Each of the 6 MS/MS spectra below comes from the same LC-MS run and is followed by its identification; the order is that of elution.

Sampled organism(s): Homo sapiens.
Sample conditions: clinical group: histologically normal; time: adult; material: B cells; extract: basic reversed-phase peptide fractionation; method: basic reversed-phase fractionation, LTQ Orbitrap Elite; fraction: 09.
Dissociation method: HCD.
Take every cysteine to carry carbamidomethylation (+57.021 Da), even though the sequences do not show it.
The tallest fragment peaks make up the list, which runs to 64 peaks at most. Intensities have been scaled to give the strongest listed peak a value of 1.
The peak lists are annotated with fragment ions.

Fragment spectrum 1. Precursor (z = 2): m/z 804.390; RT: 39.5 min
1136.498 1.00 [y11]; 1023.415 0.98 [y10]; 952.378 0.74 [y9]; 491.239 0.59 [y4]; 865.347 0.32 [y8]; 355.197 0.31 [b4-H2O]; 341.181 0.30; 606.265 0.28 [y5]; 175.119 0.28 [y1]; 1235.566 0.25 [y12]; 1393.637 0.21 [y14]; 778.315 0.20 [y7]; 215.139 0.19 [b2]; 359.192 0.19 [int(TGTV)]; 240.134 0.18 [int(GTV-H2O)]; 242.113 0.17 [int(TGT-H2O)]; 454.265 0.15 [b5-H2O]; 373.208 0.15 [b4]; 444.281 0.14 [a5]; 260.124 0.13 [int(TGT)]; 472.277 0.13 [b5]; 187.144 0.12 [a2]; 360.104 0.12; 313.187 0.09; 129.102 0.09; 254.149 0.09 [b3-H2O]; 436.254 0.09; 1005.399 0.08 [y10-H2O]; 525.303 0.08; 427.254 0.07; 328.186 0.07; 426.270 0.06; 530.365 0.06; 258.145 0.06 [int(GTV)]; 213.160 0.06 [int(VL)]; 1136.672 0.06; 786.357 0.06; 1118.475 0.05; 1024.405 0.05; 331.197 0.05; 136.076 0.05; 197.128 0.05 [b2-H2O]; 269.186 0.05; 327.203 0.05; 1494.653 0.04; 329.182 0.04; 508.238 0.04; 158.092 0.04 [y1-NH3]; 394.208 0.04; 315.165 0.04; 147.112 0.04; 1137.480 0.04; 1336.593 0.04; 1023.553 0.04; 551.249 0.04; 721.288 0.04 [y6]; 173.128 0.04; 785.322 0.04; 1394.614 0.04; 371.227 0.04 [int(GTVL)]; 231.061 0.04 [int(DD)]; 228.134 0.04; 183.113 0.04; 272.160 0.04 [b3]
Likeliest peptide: ITGTVLASSGDDGCVR
Chance of being right: 0.99
Formula: C64H110N20O26S
Explained intensity: 78%
Protein's organism: Homo sapiens
Order not shown by the fragments: I1-T2, G13-V15

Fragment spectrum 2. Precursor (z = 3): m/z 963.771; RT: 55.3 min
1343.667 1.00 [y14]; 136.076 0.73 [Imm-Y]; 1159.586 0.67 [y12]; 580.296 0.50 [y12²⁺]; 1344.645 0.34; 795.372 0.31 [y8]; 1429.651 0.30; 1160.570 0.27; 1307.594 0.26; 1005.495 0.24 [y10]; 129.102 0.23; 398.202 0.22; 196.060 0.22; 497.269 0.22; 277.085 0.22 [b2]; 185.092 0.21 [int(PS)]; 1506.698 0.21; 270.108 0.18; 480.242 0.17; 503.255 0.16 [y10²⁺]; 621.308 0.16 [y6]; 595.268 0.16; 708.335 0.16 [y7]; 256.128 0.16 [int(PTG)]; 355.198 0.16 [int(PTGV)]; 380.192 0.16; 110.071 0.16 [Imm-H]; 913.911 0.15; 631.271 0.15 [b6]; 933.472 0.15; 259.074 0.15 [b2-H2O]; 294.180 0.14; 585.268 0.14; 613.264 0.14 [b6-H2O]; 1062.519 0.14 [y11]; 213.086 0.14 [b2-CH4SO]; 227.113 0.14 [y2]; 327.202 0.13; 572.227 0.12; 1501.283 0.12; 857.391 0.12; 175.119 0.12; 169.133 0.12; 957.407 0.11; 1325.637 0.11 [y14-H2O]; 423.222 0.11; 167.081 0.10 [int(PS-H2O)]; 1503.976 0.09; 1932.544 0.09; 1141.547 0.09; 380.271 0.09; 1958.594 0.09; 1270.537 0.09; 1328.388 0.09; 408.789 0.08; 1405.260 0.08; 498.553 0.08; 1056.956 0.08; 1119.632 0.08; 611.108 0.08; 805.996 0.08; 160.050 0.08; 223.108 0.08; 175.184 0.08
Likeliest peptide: EM(ox)PTGVSSQAESYYPSPGPISSGLSHHA
Chance of being right: 0.90
Formula: C124H185N33O45S
Explained intensity: 50%
Protein's organism: Homo sapiens
Order not shown by the fragments: E1-M2, P3-V6, S7-Y14, P15-S16, P19-I20, G23-H26, H27-A28

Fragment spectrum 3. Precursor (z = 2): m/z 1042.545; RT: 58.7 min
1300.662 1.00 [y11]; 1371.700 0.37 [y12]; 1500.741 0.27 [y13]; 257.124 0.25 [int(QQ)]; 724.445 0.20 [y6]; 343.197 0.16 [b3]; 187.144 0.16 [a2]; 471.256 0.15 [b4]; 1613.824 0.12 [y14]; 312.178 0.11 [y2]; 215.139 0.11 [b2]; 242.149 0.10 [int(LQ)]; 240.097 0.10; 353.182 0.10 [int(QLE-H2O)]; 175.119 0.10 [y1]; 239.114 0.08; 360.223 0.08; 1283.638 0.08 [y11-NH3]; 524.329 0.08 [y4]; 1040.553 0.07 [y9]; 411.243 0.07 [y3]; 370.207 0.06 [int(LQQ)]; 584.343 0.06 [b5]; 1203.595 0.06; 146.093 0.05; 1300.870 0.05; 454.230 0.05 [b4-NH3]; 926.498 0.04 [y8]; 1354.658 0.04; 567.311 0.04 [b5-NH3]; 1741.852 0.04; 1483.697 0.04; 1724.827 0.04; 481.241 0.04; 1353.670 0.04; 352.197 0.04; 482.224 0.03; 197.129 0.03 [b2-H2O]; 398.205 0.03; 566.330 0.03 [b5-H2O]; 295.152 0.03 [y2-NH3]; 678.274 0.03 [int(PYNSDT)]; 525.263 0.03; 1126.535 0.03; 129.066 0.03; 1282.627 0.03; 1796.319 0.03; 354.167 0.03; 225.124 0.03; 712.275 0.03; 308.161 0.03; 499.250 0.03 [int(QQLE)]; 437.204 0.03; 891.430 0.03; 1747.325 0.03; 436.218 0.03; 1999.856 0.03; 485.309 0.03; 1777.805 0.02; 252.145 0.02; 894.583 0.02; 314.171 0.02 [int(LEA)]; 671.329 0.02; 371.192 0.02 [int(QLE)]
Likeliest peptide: TLQQLEAPYNSDTVLVHR
Chance of being right: 0.99
Formula: C91H146N26O30
Explained intensity: 76%
Protein's organism: Homo sapiens
Order not shown by the fragments: T1-L2, P8-Y9, S11-D12, T13-V14

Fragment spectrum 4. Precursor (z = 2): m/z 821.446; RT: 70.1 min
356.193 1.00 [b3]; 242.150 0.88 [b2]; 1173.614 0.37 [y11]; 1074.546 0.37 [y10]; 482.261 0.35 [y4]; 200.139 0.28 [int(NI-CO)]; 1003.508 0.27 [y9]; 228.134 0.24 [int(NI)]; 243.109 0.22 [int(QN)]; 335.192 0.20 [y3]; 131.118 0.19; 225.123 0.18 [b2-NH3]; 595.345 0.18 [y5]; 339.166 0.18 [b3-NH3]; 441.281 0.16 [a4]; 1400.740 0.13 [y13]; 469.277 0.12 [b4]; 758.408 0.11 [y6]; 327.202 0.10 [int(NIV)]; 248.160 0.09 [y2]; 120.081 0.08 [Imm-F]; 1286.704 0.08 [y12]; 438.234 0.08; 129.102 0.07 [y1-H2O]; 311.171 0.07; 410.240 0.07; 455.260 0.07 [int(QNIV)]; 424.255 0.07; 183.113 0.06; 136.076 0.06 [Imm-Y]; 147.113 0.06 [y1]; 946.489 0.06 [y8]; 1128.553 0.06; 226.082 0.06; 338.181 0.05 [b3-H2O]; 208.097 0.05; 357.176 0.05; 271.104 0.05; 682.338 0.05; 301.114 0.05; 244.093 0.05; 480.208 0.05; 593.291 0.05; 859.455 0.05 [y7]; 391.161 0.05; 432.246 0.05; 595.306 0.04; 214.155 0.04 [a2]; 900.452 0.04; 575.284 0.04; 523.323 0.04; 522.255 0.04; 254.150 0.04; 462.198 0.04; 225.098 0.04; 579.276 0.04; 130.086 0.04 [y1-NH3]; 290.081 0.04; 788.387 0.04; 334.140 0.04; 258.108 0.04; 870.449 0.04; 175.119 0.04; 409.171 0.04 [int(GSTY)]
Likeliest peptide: IQNIVAGSTYLFSTK
Chance of being right: 0.99
Formula: C75H120N18O23
Explained intensity: 78%
Protein's organism: Homo sapiens
Order not shown by the fragments: I1-Q2

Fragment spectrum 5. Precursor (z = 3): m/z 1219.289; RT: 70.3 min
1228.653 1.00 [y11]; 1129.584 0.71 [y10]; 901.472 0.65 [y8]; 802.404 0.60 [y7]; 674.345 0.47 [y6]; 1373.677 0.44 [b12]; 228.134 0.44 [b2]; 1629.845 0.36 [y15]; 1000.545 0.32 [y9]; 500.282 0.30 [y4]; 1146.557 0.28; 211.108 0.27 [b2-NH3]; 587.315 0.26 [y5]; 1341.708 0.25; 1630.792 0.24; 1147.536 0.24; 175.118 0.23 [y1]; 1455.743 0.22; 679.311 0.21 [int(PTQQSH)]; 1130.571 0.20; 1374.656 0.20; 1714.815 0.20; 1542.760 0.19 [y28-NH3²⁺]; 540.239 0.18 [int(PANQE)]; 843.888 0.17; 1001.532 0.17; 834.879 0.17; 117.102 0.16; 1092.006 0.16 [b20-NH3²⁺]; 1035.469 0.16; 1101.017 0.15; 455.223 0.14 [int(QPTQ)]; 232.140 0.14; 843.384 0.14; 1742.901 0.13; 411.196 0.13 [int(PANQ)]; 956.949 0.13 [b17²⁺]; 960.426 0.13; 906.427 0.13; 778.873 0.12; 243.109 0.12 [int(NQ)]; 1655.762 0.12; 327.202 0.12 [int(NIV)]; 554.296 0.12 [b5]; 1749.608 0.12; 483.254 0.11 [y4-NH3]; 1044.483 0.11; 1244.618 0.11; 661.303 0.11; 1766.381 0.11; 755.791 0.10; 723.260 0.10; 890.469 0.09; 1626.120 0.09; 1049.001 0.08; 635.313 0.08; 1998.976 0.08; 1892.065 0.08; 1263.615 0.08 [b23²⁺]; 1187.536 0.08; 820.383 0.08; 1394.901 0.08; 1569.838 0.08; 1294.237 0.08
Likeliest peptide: VQPTQQSHPQIEPANQELSSNIVEVVQSSPVER picked at isotope +1
Chance of being right: 0.90
Formula: C155H252N46O56
Explained intensity: 59%
Protein's organism: Homo sapiens
Order not shown by the fragments: V1-Q2, P3-Q5, Q6-E12, P13-E17, S19-I22, P30-E32

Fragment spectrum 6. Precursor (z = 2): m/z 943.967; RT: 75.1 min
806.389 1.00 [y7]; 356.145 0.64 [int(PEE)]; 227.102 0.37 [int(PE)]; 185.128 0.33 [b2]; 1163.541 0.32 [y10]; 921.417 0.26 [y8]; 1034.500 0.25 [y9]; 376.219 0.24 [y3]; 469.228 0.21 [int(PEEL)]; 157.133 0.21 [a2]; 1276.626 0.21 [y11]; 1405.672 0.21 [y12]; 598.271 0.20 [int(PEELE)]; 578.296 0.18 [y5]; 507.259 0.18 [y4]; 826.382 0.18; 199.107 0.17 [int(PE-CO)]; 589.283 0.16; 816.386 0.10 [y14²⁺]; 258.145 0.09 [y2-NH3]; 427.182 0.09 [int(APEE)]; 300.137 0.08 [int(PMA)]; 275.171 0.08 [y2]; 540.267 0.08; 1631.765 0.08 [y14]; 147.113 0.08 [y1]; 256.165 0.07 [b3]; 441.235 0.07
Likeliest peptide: ALAPEELELDPMAMTQK
Chance of being right: 0.99
Formula: C81H135N19O28S2
Explained intensity: 92%
Protein's organism: Homo sapiens
Order not shown by the fragments: A1-L2, P4-E5, P11-M12